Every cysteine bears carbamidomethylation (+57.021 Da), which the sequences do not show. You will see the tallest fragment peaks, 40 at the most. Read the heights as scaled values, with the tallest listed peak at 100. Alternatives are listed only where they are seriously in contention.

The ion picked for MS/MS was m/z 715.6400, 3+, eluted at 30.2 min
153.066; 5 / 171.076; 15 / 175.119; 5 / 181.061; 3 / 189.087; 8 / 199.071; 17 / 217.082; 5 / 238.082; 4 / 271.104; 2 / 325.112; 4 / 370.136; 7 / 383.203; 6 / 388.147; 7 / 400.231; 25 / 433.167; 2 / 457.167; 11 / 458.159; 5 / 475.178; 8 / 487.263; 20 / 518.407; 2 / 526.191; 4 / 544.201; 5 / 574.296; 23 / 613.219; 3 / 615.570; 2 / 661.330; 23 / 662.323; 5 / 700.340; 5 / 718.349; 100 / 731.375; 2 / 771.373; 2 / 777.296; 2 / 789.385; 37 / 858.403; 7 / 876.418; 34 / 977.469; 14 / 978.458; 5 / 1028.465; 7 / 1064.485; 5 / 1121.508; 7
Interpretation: [+42.0106]-SSGNSSSSGSGSGSTSAGSSSPGAR, 99%
Formula: C78H129N29O42
Error: +6.1 ppm
Explained intensity: 81%
Backbone bonds with an ion: 12 of 24
Neutral mass: 2143.898 Da
Assignments:
y1 175.12
a2 189.09
b2-18 199.07
b2 217.08
b4-18 370.14
y4-17 383.20
b4 388.15
y4 400.23
b5-18 457.17
b5 475.18
y5 487.26
b6-18 544.20
y6 574.30
y7 661.33
y8-18 700.34
y8 718.35
y9-18 771.37
y9 789.39
y10-18 858.40
y10 876.42
y11 977.47

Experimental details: Biological source: Homo sapiens. Cells lysed in SDS buffer, briefly run on NuPAGE gel, in-gel trypsin digestion; nanoACQUITY UPLC BEH C18 245 min gradient, Q Exactive Plus or HF, top-20 DDA; MaxQuant LFQ. Sample details: strain: OVISE; material: cultured cells; genotype: ARID1A mutant with tet-inducible wild-type ARID1A; treatment: vehicle (DMSO); time: 96 h; medium: RPMI 1640 with 10% fetal calf serum. Enzymatic digestion was performed using trypsin. The method of fragmentation was HCD.